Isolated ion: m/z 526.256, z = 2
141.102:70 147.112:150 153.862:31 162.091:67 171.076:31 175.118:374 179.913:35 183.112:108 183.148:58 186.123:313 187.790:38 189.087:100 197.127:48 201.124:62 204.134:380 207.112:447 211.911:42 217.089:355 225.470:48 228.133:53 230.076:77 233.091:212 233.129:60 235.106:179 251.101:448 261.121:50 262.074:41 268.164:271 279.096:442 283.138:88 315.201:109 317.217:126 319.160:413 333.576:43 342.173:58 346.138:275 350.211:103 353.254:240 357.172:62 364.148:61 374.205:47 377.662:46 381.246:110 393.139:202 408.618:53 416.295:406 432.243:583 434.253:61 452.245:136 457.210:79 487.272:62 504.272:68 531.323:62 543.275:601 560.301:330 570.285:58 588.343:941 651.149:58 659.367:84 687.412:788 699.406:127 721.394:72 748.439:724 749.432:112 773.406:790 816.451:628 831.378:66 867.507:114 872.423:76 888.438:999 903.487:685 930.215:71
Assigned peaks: 147.112 (y1 +K) | 204.134 (y2 +G) | 319.160 (y3 +D) | 432.243 (y4 +L) | 560.301 (y5 +Q) | 659.367 (y6 +V) | 773.406 (y7 +N) | 888.438 (y8 +N(+0.98)) | 279.096 (b2 +YN(+0.98)) | 393.139 (b3 +N) | 186.123 (y2-H2O) | 543.275 (y5-NH3) | 251.101 (a2) | 342.173 (int(NVQ))
Suggested sequence: YN(+0.98)NVQLDGK
Conf.: 0.99
PTMs: deamidation on N2; Elemental formula: C45H70N12O17; Share of listed intensity explained: 38%; Cleavages seen: 8 of 8; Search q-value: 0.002; Order taken from the database: none

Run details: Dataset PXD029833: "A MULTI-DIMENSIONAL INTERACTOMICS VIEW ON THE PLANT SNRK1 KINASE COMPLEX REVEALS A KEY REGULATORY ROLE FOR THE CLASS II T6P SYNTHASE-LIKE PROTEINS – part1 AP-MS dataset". The sample comes from Arabidopsis thaliana. Enzyme used for proteolysis: trypsin.